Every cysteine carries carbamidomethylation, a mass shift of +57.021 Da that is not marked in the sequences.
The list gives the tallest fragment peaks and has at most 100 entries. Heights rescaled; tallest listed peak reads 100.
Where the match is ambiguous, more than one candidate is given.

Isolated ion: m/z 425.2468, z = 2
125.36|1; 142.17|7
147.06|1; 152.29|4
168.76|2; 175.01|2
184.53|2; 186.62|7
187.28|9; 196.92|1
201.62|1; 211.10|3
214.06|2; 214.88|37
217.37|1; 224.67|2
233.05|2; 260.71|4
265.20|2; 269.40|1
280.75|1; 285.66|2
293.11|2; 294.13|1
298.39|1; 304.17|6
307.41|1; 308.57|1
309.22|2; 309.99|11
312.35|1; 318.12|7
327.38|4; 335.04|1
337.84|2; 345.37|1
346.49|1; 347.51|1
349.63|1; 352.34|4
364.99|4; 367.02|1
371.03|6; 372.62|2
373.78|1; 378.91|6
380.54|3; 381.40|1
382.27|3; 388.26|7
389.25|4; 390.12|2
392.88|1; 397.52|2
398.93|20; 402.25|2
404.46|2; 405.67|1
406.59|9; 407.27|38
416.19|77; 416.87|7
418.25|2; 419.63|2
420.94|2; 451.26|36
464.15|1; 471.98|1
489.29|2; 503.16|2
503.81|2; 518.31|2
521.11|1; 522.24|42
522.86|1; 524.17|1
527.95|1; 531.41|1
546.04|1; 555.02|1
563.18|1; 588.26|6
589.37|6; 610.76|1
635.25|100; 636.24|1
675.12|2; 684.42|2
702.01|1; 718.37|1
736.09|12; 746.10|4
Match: LTLAFER - high, 99%
Mods: none
Chemical formula: C39H64N10O11
Share of listed intensity explained: 61%
Bonds covered: 6 of 6
Protein match: Acetyl-coenzyme A carboxylase carboxyl transferase subunit beta (accD, A0A2T5IKG7)
Protein positions: 146-152
Peak labels:
* 175.01 = y1
* 304.17 = y2
* 451.26 = y3
* 522.24 = y4
* 635.25 = y5
* 318.12 = y5^2
* 736.09 = y6
* 214.88 = b2
* 398.93 = b4
* 309.99 = b3-18
* 187.28 = a2
* 416.19 = precursor-18^2
* 636.24 = y5 isotope

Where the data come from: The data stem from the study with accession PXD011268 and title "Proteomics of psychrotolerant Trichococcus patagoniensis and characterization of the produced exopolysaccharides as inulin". The origin of the sample is Trichococcus patagoniensis. The sample: strain: DSM 18806T; material: cells; treatment: growth at 30 °C; extract: French press lysate, in-gel tryptic digest; fraction: gel slice c. The protease here was trypsin. The fragmentation method was CID, and the measurements were made on LTQ Orbitrap. Fragments were measured at unit resolution, so match them within 0.5 m/z.